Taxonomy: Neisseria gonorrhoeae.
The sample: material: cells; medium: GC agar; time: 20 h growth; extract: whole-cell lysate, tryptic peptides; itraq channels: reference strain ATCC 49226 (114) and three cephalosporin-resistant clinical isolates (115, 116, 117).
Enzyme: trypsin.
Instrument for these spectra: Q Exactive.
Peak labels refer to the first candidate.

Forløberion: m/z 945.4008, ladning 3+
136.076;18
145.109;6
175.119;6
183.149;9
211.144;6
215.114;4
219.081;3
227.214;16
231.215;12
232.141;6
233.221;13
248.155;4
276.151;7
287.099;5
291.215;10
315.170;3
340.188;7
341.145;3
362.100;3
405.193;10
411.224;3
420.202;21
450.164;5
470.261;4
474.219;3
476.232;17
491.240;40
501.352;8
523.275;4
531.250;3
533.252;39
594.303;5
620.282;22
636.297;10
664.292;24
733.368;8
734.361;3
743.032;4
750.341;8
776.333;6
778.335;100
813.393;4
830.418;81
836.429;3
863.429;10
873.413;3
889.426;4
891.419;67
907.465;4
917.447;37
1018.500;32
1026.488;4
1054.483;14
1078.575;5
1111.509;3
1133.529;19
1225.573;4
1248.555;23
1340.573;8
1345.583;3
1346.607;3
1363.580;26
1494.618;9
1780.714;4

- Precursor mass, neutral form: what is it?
  2833.181 Da, found by subtracting 1.00728 from the m/z and multiplying the difference by 3.

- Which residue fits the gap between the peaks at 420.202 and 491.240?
  The distance between the peaks is 71.038, which fits the residue mass of alanine (A), 71.037.

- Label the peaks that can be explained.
  175.119: y1, 232.141: y2, 420.202: y4, 491.240: y5, 620.282: y6, 733.368: y7, 830.418: y8, 917.447: y9, 1018.500: y10, 1133.529: y11, 1248.555: y12, 1363.580: y13, 1494.618: y14, 1780.714: y17, 276.151: b1, 405.193: b2, 476.232: b3, 533.252: b4, 664.292: b5, 778.335: b6, 891.419: b7, 1054.483: b8, 1111.509: b9, 1340.573: b11, 215.114: y2-NH3, 813.393: y8-NH3, 873.413: b7-H2O, 248.155: a1, 636.297: a5, 750.341: a6, 863.429: a7, 1026.488: a8, 183.149: int PL-CO, 211.144: int PL, 287.099: int GND, 340.188: int PLE, 362.100: int DMD, 411.224: int PLEA, 450.164: int YGND, 136.076: Y immonium, 145.109: tag ion

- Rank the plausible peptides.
  #1 [iTRAQ4plex]-MEAGMNLYGNDMDDDTSPLEAGMGR [0.99]
Probable second peptide in the scan: [iTRAQ4plex]-TGYGAIEAAYTFPIK[iTRAQ4plex] (2+, m/z 945.52): 291.215: y1, 501.352: y3, 594.303: b5, 836.429: b7, 907.465: b8